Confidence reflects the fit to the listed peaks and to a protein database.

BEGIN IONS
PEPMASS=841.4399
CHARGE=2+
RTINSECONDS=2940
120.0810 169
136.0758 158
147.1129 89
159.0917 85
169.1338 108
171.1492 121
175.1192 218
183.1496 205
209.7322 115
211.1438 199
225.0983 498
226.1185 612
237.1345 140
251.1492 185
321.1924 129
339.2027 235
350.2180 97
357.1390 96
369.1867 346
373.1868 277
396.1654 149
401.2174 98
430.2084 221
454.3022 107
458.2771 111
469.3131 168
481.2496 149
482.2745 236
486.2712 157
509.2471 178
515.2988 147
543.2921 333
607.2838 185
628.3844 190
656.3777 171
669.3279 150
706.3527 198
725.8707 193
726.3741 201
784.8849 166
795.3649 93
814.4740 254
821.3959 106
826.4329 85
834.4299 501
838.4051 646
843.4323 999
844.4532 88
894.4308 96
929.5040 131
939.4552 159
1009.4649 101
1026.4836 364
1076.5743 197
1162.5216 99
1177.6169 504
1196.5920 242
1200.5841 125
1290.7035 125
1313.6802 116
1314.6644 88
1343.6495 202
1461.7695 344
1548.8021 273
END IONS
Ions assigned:
mz,ion
369.1867,y3 +HVN
482.2745,y4 +L
838.4051,y8
939.4552,y9 +T
1026.4836,y10 +S
1196.5920,y12 +GI
1343.6495,y13 +F
784.8849,y15²⁺ +PQ
211.1438,b2 +LP
339.2027,b3 +Q
486.2712,b4 +F
543.2921,b5 +G
656.3777,b6 +I
844.4532,b8 +ST
1200.5841,b12
1313.6802,b13 +L
725.8707,b14²⁺ +H
1009.4649,y10-NH3
321.1924,b3-H2O
726.3741,b7-NH3
183.1496,a2
458.2771,a4
515.2988,a5
628.3844,a6
350.2180,LHV internal
357.1390,PGSD internal
373.1868,PQF internal
430.2084,PQFG internal
607.2838,PGSDLH internal
120.0810,immonium F
Plausible peptides:
  LPQFGISTPGSDLHVN, strong, 90%
Mods: none
Molecular formula: C75H116N20O24
Precursor mass error: +10.8 ppm
Share of listed intensity explained: 45%
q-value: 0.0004
Source protein: Neuroblast differentiation-associated protein AHNAK (AHNAK, Q09666)
Location: 5408-5423
Taxon: Homo sapiens
Measured neutral mass: 1680.865 Da

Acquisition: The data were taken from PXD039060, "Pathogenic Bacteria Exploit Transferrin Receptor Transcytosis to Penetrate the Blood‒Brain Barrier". The sample was taken from Homo sapiens. Enzyme used for proteolysis: trypsin. Instrument and fragmentation method: Q Exactive HF, HCD.